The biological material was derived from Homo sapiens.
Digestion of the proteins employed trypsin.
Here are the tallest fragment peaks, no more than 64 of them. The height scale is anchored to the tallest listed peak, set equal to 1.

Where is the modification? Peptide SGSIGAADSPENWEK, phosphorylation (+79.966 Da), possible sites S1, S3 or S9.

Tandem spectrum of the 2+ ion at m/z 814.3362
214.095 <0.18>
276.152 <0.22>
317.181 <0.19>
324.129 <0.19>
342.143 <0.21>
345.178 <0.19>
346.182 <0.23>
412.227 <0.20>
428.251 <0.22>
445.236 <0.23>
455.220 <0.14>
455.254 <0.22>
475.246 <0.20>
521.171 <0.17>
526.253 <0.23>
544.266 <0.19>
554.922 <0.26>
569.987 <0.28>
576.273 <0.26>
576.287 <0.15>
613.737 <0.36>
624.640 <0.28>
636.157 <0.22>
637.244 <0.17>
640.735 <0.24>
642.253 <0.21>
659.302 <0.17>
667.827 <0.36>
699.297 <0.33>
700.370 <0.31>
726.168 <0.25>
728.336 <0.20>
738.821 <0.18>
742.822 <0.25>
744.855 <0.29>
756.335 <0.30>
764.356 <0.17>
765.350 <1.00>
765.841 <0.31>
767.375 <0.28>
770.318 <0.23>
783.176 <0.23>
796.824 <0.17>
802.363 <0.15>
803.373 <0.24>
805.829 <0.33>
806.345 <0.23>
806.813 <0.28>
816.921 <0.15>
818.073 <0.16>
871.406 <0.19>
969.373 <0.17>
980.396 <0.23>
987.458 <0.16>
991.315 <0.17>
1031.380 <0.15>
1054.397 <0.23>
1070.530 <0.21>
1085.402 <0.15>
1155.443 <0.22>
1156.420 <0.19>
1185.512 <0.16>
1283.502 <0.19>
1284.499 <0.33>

S9 is the modified position, so the peptide reads SGSIGAADS(+79.97)PENWEK. y10++ at 613.737, y11++ at 642.253 and y9 at 1155.443 will fit S9 but will not fit S3. Agreement with y10++ at 613.737, y11++ at 642.253 and y9 at 1155.443 is found for S9 but not for S1.

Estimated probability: 0.99
Peak annotations: y2 = 276.152, a4 = 317.181, b4 = 345.178, b6-H2O = 455.220, b7-H2O = 526.253, b7 = 544.266, y4 = 576.273, y10++ = 613.737, y11++ = 642.253, b8 = 659.302, p-H3PO4++ = 765.350, y6 = 802.363, p-NH3++ = 805.829, y7-H3PO4 = 871.406, y7 = 969.373, y9 = 1155.443, y11-H3PO4 = 1185.512, y11 = 1283.502